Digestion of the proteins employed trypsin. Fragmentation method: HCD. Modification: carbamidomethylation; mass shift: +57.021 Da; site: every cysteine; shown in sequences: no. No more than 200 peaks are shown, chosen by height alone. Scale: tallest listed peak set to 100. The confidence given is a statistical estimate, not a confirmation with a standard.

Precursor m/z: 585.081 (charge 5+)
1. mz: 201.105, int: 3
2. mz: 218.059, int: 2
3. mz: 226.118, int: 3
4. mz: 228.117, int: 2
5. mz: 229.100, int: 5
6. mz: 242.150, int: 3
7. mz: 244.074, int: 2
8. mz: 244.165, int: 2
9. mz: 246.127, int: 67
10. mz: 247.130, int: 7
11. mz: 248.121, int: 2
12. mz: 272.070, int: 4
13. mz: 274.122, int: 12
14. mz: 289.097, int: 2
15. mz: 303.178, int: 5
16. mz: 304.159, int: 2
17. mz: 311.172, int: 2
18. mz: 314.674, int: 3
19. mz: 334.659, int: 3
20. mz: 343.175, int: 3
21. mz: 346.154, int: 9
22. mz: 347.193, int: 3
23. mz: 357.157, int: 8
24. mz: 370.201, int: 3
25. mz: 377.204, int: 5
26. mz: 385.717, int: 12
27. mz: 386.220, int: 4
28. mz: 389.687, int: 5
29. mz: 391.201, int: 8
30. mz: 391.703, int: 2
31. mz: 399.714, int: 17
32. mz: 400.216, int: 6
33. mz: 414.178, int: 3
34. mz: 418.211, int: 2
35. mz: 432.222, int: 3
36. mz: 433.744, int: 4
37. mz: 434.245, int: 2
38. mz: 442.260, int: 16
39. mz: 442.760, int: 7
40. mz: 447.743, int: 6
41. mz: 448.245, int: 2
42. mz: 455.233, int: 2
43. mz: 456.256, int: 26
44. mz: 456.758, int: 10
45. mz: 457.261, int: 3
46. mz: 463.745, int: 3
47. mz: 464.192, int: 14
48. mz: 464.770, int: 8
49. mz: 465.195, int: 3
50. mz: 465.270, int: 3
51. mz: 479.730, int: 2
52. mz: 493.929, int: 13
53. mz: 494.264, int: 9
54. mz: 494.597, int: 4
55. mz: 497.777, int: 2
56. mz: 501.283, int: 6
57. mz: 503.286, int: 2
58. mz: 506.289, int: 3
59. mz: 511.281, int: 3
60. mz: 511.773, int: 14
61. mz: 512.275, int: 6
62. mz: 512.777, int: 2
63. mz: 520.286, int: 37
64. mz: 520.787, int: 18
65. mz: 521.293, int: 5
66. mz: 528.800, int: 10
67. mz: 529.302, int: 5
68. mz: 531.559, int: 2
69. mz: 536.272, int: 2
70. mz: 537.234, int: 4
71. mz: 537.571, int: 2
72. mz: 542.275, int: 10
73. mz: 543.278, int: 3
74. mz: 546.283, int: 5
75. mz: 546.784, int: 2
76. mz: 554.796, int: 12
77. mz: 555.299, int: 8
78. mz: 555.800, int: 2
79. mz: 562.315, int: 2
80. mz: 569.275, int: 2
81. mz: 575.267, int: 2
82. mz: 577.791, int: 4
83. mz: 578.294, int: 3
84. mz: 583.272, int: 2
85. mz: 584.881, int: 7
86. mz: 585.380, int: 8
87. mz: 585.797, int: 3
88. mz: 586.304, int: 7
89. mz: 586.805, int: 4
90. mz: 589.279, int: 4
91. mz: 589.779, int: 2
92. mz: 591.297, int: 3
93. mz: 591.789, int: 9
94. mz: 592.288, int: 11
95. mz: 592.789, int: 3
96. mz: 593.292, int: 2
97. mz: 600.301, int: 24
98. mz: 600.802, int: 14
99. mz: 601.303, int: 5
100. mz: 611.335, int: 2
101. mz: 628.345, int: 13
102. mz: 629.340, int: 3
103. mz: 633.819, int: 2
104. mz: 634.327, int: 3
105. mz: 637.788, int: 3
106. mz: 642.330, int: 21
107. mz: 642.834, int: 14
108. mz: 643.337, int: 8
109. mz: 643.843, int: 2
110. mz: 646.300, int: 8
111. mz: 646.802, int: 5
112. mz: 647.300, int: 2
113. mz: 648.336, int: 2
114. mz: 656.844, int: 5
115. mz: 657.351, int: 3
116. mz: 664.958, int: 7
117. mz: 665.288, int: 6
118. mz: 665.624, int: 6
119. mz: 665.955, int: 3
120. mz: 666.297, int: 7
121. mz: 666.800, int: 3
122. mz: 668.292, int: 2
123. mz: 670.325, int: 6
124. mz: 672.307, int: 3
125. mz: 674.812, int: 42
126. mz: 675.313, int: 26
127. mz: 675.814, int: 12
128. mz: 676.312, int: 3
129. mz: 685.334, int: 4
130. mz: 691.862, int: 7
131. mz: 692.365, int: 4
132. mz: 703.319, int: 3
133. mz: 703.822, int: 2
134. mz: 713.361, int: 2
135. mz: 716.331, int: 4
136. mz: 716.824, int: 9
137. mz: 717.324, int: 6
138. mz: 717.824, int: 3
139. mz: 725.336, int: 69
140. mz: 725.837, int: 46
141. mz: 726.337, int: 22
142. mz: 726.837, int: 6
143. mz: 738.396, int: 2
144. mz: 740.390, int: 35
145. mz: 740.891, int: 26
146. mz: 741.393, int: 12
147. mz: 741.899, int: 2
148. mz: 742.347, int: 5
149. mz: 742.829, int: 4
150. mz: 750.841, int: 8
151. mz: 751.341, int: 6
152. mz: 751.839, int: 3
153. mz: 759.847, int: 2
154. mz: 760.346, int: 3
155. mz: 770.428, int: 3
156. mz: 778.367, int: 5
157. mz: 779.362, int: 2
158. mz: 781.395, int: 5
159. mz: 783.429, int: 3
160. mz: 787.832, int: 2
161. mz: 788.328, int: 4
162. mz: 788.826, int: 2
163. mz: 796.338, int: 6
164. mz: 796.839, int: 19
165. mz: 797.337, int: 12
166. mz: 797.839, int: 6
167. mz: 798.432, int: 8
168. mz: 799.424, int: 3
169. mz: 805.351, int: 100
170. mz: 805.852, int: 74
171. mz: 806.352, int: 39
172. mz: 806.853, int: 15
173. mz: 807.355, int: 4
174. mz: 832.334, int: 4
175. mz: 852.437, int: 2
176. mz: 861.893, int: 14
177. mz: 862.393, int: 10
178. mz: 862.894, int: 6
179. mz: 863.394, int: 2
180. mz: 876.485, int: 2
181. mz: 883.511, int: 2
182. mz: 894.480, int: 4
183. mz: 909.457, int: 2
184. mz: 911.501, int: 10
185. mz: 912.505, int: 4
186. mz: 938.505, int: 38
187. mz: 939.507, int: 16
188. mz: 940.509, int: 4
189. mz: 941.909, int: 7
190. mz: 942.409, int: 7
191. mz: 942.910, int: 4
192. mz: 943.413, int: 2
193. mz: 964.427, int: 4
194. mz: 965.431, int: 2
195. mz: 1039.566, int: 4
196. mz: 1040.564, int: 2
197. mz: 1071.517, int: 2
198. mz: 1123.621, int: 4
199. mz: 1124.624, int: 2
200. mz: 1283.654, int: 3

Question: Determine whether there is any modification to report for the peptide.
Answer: No, there is none to report.

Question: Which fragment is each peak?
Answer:
  226.118 b2-H2O
  242.150 internal-LQ
  246.127 internal-CI-CO
  247.130 internal-CI-CO iso1
  274.122 internal-CI
  289.097 internal-QC
  304.159 y2
  334.659 b6-NH3++
  343.175 b6++
  347.193 b9+++
  389.687 y5++
  391.201 b7-NH3++
  391.703 b7-NH3++ iso1
  399.714 b7++
  400.216 b7++ iso1
  447.743 b8-NH3++
  448.245 b8-NH3++ iso1
  456.256 b8++
  456.758 b8++ iso1
  457.261 b8++ iso2
  464.192 y3
  465.195 y3 iso1
  511.281 b9-H2O++
  511.773 b9-NH3++
  512.275 b9-NH3++ iso1
  512.777 b9-NH3++ iso2
  520.286 b9++
  520.787 b9++ iso1
  521.293 b9++ iso2
  537.234 y13+++
  537.571 y13+++ iso1
  589.279 y9++
  589.779 y9++ iso1
  591.297 b10-H2O++
  591.789 b10-NH3++
  592.288 y4
  593.292 y4 iso1
  600.301 b10++
  600.802 b10++ iso1
  601.303 b10++ iso2
  637.788 y10-NH3++
  646.300 y10++
  646.802 y10++ iso1
  647.300 y10++ iso2
  656.844 b11++
  657.351 b11++ iso1
  666.297 y11-NH3++
  666.800 y11-NH3++ iso1
  674.812 y11++
  675.313 y11++ iso1
  675.814 y11++ iso2
  676.312 y11++ iso3
  685.334 b6
  716.331 y12-H2O++
  716.824 y12-NH3++
  717.324 y12-NH3++ iso1
  717.824 y12-NH3++ iso2
  725.336 y12++
  725.837 y12++ iso1
  726.337 y12++ iso2
  726.837 y12++ iso3
  778.367 y5
  781.395 b7-NH3
  796.839 y13-NH3++
  797.337 y13-NH3++ iso1
  797.839 y13-NH3++ iso2
  805.351 y13++
  805.852 y13++ iso1
  806.352 y13++ iso2
  806.853 y13++ iso3
  861.893 y14++
  862.393 y14++ iso1
  862.894 y14++ iso2
  863.394 y14++ iso3
  883.511 a8
  894.480 b8-NH3
  911.501 b8
  912.505 b8 iso1
  941.909 y15++
  942.409 y15++ iso1
  942.910 y15++ iso2
  943.413 y15++ iso3
  964.427 y7
  965.431 y7 iso1
  1039.566 b9
  1040.564 b9 iso1

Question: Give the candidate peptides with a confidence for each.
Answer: KDNRGNLLQCICTGNGRGEWKCER
Assignment confidence: 99%
Other candidates: nothing close

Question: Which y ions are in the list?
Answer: y2, y3, y4, y5, y7, y9, y10, y11, y12, y13, y14 and y15.

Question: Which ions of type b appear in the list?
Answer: b6, b7, b8, b9, b10 and b11.

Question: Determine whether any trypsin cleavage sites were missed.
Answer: Yes, 4; the enzyme did not cut after K1, R4, R17 and K21.